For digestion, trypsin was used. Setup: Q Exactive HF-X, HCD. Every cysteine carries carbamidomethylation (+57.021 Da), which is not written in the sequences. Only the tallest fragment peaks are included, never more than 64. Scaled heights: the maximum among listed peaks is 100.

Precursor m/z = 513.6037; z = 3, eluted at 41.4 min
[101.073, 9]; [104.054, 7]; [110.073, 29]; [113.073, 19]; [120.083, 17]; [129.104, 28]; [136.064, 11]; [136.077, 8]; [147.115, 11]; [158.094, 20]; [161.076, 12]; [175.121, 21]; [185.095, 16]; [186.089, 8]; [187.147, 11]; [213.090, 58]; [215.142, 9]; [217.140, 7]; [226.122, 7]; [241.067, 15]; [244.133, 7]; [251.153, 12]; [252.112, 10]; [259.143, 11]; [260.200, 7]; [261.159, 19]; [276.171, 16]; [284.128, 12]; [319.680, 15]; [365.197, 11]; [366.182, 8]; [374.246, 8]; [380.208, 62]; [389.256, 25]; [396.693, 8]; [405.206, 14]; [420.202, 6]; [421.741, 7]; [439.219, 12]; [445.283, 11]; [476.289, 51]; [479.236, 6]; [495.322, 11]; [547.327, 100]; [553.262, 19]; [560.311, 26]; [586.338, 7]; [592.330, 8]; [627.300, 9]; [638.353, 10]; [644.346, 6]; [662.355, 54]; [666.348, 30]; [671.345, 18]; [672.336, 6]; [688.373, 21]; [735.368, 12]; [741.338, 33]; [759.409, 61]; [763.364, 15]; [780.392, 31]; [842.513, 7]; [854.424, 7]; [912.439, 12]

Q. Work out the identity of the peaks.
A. Imm-M 104.054, Imm-H 110.073, y1-NH3 158.094, a2 161.076, y1 175.121, PD-CO internal 185.095, IT-CO internal 187.147, PD internal 213.090, IT internal 215.142, LH internal 251.153, HN internal 252.112, y2-NH3 259.143, y2 276.171, PDA internal 284.128, LHN internal 365.197, y7^2 380.208, y3 389.256, b4 439.219, y4 476.289, y5 547.327, b5 553.262, a6 638.353, y6-H2O 644.346, y6 662.355, b6 666.348, y7 759.409, b7-NH3 763.364, b7 780.392

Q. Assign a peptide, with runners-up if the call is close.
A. GMLHNLNPDASITR
Conf.: confident
Other contenders: n/a
Further peaks fit a co-eluting peptide: VEHFNNLQDALNK/3 at m/z 514.60, with y1 147.115, y2 261.159, b3 366.182, y3 374.246, y4 445.283, y5 560.311, b5 627.300, y6 688.373, b6 741.338, b7 854.424